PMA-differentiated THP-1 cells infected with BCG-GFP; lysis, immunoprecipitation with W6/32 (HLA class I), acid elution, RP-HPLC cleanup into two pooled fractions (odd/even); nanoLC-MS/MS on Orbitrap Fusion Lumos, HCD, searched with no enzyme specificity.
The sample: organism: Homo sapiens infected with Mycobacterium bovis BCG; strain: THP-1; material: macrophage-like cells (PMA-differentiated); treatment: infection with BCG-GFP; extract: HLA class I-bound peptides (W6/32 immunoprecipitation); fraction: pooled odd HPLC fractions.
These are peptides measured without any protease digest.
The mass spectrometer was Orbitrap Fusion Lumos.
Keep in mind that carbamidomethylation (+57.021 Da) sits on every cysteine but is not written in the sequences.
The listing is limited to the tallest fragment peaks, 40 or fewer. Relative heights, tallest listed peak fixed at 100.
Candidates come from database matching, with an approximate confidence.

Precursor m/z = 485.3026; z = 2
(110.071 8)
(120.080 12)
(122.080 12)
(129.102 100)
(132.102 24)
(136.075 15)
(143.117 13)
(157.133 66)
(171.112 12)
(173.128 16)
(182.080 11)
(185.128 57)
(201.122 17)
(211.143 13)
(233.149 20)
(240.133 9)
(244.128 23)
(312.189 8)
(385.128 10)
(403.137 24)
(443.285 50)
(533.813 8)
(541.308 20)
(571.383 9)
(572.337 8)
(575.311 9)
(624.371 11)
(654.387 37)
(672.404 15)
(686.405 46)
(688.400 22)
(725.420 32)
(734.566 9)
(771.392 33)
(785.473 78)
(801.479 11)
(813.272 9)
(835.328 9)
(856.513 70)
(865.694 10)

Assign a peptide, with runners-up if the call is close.
IAVDKPITL
Estimated probability: 99%

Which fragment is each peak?
132.102 [y1] | 143.117 [int AV-28] | 157.133 [a2] | 171.112 [int AV] | 185.128 [b2] | 211.143 [int PI] | 233.149 [y2] | 244.128 [int DK] | 312.189 [int PIT] | 443.285 [y4] | 571.383 [y5] | 624.371 [b6] | 686.405 [y6] | 785.473 [y7] | 856.513 [y8]

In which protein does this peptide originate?
Hemicentin-1 (HMCN1, Q96RW7, Homo sapiens), residues 4090 to 4098.

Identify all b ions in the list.
b2 and b6.